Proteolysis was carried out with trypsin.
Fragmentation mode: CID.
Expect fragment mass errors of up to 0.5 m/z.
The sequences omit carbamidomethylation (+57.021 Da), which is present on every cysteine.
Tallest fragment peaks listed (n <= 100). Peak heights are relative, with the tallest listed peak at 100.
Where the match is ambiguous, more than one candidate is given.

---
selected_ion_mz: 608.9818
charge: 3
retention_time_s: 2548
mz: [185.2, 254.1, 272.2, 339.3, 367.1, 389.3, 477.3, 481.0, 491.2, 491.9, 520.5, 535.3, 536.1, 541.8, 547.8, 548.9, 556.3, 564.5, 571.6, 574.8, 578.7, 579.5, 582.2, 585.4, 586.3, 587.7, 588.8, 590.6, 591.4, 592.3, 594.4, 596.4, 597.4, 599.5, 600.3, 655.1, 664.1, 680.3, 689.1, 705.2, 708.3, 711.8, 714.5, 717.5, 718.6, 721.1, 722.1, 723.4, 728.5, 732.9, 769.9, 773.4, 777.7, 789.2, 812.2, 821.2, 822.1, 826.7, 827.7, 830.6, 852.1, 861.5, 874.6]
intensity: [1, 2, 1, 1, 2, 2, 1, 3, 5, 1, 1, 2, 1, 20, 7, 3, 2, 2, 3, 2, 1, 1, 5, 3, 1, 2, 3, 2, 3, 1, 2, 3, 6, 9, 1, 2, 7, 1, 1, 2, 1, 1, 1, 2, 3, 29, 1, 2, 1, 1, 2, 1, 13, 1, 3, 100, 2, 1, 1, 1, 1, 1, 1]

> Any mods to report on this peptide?
Yes, the peptide has oxidation on M11.

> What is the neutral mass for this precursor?
1823.924 Da, which is the difference m/z − 1.00728 multiplied by 3.

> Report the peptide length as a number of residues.
A total of 16 residues.

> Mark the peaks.
- y3, 389.3
- y8++, 491.2
- y14-H2O+++, 541.8
- y14+++, 547.8
- y15+++, 585.4
- y10++, 599.5
- y11++, 664.1
- y12++, 721.1
- y13++ or y6, 777.7
- y14++, 821.2

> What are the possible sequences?
ALSLNETDGFM[Oxidation]KLITR, probability 90%

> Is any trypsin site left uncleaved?
Yes, 1; the enzyme did not cut after K12.

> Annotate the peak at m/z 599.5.
The signal at m/z 599.5 is annotated y10++: the last 10 residues (TDGFMKLITR), charge 2+.